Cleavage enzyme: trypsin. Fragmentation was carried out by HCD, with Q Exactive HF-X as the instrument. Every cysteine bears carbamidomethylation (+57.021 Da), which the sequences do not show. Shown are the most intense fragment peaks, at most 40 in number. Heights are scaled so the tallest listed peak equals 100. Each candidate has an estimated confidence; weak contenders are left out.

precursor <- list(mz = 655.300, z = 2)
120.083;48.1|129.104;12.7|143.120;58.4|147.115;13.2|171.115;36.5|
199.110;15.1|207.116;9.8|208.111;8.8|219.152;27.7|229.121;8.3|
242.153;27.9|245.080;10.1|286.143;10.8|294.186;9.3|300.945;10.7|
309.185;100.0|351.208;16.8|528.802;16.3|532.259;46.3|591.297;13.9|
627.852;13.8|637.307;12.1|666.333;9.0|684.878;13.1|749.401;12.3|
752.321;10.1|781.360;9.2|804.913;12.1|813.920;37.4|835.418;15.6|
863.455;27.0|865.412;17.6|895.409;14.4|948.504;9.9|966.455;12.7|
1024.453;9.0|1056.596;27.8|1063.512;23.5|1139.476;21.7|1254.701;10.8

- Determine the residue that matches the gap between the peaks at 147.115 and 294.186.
  A difference of 147.071 is observed; it matches phenylalanine (F), residue mass 147.068.

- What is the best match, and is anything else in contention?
  GLDENDWEGFK
Confidence: 0.99

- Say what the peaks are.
  120.083 immonium F, 129.104 y1-H2O, 143.120 a2, 147.115 y1, 171.115 b2, 286.143 b3, 294.186 y2, 351.208 y3, 666.333 y5, 781.360 y6, 895.409 y7, 1024.453 y8, 1139.476 y9